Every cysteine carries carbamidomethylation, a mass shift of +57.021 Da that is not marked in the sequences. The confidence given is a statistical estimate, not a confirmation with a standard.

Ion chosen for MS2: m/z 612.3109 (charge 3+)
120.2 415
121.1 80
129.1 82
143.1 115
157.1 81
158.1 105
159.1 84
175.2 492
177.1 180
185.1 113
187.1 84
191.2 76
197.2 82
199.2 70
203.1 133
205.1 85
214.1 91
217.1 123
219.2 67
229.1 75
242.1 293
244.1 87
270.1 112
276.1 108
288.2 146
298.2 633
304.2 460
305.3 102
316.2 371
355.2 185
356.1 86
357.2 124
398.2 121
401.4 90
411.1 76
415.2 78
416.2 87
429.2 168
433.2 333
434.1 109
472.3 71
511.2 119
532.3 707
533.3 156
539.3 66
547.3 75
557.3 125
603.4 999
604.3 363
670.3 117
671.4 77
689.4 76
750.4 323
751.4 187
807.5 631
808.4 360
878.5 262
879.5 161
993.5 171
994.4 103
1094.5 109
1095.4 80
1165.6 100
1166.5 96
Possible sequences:
  DSLLQLATDAGFAVEER (confident, 99%)
Protein's organism: Mycolicibacterium smegmatis; Measured neutral mass: 1833.911 Da; Residues the ladder does not order: D1-S2
Fragment assignments: {"120.2": "imm(F)", "157.1": "y1-H2O", "158.1": "y1-NH3", "175.2": "y1", "185.1": "b2-H2O", "203.1": "b2", "217.1": "y3²⁺", "288.2": "a3", "298.2": "b3-H2O", "304.2": "y2", "316.2": "b3", "411.1": "b4-H2O", "415.2": "y3-H2O", "416.2": "y3-NH3", "429.2": "b4", "433.2": "y3", "434.1": "y3 iso1", "532.3": "y4", "533.3": "y4 iso1", "557.3": "b5", "603.4": "y5", "604.3": "y5 iso1", "670.3": "b6", "750.4": "y6", "751.4": "y6 iso1", "807.5": "y7", "808.4": "y7 iso1", "878.5": "y8", "879.5": "y8 iso1", "993.5": "y9", "994.4": "y9 iso1", "1094.5": "y10", "1095.4": "y10 iso1", "1165.6": "y11"}

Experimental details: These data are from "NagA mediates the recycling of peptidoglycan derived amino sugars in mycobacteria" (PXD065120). The sample originates from Mycolicibacterium smegmatis. Conditions of this sample: material: whole cells; medium: Middlebrook 7H9; time: mid-exponential phase (OD600 0.8); genotype: wild type. The peptides come from proteins digested with trypsin. Data acquired on Orbitrap Fusion. Fragment m/z values are accurate only to about 0.5.